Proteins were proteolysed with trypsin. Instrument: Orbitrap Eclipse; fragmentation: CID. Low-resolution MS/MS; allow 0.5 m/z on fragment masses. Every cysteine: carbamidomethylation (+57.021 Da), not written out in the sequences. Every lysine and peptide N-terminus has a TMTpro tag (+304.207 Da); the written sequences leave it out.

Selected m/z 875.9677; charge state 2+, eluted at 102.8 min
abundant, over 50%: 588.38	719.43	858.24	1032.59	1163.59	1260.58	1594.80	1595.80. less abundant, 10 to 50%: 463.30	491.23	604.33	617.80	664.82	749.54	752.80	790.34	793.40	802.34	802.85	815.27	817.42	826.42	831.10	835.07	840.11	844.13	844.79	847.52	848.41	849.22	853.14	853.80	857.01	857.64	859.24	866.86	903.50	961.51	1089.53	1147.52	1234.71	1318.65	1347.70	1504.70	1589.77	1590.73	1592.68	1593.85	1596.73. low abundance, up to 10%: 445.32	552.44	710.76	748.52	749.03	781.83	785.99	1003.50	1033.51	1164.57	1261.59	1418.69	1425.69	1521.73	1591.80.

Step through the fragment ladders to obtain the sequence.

The neutral mass is 1749.921 Da for the 2+ precursor at m/z 875.9677.

Start at 19.018 (water plus a proton) and follow the y series from the C-terminus:
y ion 588.38: +569.36 = a gap (could be H + K(+304.21), in either order)
y ion 790.34: +201.96 = a gap (could be A + M, or D + S, or T + T, in either order)
y ion 903.50: +113.16 = L/I
y ion 1032.59: +129.09 = E
y ion 1147.52: +114.93 = D
y ion 1260.58: +113.06 = L/I
How far from the last y ion to MH+? 490.35 = W with the terminal +304.21

For the b series, read from the N-terminus and start from a proton (1.007):
b1 491.23: +490.22 = W with the terminal +304.21
b2 604.33: +113.10 = L/I
b3 719.43: +115.10 = D
b4 848.41: +128.98 = E
b5 961.51: +113.10 = L/I
b7 1163.59: +202.08 = a gap (could be A + M, or D + S, or T + T, in either order)
b8 1234.71: +71.12 = A
b9 1347.70: +112.99 = L/I
b10 1418.69: +70.99 = A
Spacing between the final b ion and MH+ minus water: 314.23 = a gap (could be Q + W, in either order)

From these steps alone: WLDEL<202.08>ALA<314.23>. L = Leu or Ile.

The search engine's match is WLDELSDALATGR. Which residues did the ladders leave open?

SD weighs 202.059, for the gap of 202.08.
TGR weighs 314.170, for the gap of 314.23.
The peptide's calculated mass is 1749.922 Da.

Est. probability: 0.99
Annotated peaks:
- 588.38: y6
- 790.34: y8
- 903.50: y9
- 1032.59: y10
- 1147.52: y11
- 1260.58: y12
- 491.23: b1
- 604.33: b2
- 719.43: b3
- 848.41: b4
- 961.51: b5
- 1163.59: b7
- 1234.71: b8
- 1347.70: b9
- 1418.69: b10
- 463.30: a1
- 866.86: p-H2O++
- 1033.51: y10 M+1
- 1164.57: b7 M+1
- 1261.59: y12 M+1